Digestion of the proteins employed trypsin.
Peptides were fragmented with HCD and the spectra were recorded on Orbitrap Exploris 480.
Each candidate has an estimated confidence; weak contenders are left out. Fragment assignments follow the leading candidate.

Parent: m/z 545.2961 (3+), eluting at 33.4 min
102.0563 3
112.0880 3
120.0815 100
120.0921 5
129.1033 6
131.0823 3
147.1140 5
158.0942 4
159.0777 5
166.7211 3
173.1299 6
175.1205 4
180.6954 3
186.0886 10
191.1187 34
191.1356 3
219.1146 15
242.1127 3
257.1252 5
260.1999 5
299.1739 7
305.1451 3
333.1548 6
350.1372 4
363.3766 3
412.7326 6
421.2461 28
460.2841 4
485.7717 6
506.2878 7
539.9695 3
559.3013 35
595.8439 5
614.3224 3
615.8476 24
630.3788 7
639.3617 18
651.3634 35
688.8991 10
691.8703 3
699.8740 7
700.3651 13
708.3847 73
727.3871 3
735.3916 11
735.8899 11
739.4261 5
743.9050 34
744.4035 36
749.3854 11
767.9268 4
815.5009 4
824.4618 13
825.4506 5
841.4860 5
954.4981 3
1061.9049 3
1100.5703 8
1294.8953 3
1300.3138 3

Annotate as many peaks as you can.
m/z 175.1205: y1 +R
m/z 841.4860: y6
m/z 421.2461: y6++
m/z 485.7717: y7++ +E
m/z 559.3013: y8++ +F
m/z 615.8476: y9++ +I
m/z 651.3634: y10++ +A
m/z 708.3847: y11++ +N
m/z 743.9050: y12++ +A
m/z 219.1146: b2 +FA
m/z 333.1548: b3 +N
m/z 158.0942: y1-NH3
m/z 614.3224: y4-NH3
m/z 824.4618: y6-NH3
m/z 412.7326: y6-NH3++
m/z 1100.5703: y8-NH3
m/z 699.8740: y11-NH3++
m/z 735.3916: y12-NH3++
m/z 191.1187: a2
m/z 186.0886: internal AN
m/z 257.1252: internal ANA
m/z 299.1739: internal NAI
m/z 102.0563: immonium E
m/z 112.0880: immonium R-NH3
m/z 120.0815: immonium F
m/z 735.8899: y12-NH3++ isotope
m/z 744.4035: y12++ isotope

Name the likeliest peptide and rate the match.
1) FANAIFEPLWNRR	very high, 99%

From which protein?
Glucose-6-phosphate 1-dehydrogenase (zwf, A0A4P6HU13, Solidesulfovibrio carbinolicus), residues 224 to 236.